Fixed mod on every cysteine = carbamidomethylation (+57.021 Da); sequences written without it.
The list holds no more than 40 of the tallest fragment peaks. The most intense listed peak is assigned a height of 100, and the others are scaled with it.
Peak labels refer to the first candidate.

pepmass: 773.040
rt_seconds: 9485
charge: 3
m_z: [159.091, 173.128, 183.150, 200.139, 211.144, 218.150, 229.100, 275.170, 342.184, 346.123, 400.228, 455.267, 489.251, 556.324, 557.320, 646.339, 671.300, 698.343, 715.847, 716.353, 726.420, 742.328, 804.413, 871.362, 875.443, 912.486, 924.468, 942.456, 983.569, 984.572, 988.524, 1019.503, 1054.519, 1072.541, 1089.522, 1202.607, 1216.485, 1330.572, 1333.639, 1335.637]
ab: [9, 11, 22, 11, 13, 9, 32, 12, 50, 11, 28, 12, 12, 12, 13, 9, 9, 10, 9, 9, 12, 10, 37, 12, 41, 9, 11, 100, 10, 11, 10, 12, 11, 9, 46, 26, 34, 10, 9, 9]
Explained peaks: 275.17 -> y3, 646.34 -> y6, 804.41 -> y8, 875.44 -> y9, 988.52 -> y10, 742.33 -> b6, 871.36 -> b7, 1216.49 -> b10, 346.12 -> internal TED, 159.09 -> Imm-W
Rank 1: AHWEFAETEDILASAEEIAGK, 0.90
Matched intensity: 26% | Cleavages seen: 8 of 20 | Protein: Peptidase M1 leukotriene A4 hydrolase/aminopeptidase C-terminal domain-containing protein (ltah-1.2, O44183) | Location: 234-254 | Protein's organism: Caenorhabditis elegans | Stretches of unproven order: A1-A6, T8-D10, S14-A15, E16-I18, A19-K21
Probable co-eluting peptide: LPMLFPFTYTDAK, charge 2, m/z 772.40; its peaks: 211.14 -> b2, 218.15 -> y2, 342.18 -> b3, 455.27 -> b4, 942.46 -> y8, 1089.52 -> y9, 1202.61 -> y10, 1333.64 -> y11

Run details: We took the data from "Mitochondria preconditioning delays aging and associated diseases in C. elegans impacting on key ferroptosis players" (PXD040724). Material from Caenorhabditis elegans was analysed. About 4000 worms per sample lysed with a TissueLyser II, in-solution tryptic digestion, micro-SPE clean-up, LC-MS/MS on a Q Exactive. The sample: material: whole worms; extract: tryptic digest of worm lysate. The enzyme used for digestion was trypsin. Which instrument? Q Exactive.